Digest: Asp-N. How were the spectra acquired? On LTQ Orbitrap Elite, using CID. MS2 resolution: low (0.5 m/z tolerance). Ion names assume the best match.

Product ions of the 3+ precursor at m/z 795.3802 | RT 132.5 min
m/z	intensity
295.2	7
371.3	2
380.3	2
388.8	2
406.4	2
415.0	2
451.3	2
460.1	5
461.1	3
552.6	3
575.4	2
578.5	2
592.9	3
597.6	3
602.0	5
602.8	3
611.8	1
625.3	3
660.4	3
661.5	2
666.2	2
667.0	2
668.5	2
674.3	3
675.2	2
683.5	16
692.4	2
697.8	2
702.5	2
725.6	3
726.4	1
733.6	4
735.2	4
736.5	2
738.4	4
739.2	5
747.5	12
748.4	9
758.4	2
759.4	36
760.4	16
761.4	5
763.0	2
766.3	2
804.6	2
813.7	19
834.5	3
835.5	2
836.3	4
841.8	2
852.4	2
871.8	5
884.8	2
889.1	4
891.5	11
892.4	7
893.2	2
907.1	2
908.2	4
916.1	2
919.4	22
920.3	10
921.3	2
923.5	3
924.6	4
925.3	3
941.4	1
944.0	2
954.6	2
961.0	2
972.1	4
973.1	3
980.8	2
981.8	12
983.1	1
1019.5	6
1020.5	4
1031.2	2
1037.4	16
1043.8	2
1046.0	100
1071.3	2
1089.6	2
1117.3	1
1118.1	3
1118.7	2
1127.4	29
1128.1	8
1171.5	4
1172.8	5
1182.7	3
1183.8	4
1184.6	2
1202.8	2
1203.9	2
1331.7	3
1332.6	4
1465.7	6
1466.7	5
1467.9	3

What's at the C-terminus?
The residue is leucine or isoleucine (L/I).

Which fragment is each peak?
y2 = 295.2 | y7 = 834.5 | y8 = 891.5 | y9 = 1019.5 | y10 = 1182.7 | y12 = 1465.7 | b6 = 660.4 | b7 = 759.4 | b8 = 919.4 | b10++ = 602.0 | b11++ = 683.5 | b12++ = 747.5 | b16++ = 924.6 | b19++ = 1127.4 | b6 M+1 = 661.5 | b7 M+1 = 760.4 | y7 M+1 = 835.5 | y8 M+1 = 892.4 | b8 M+1 = 920.3 | y9 M+1 = 1020.5 | y12 M+1 = 1466.7

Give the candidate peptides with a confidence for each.
- DRVDSSVC[+57.0215]PWYQGPSLLEYL (99%)

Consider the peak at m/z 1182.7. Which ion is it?
That peak, m/z 1182.7, is y10: the last 10 residues (YQGPSLLEYL), charge 1+.

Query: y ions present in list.
y2, y7, y8, y9, y10 and y12.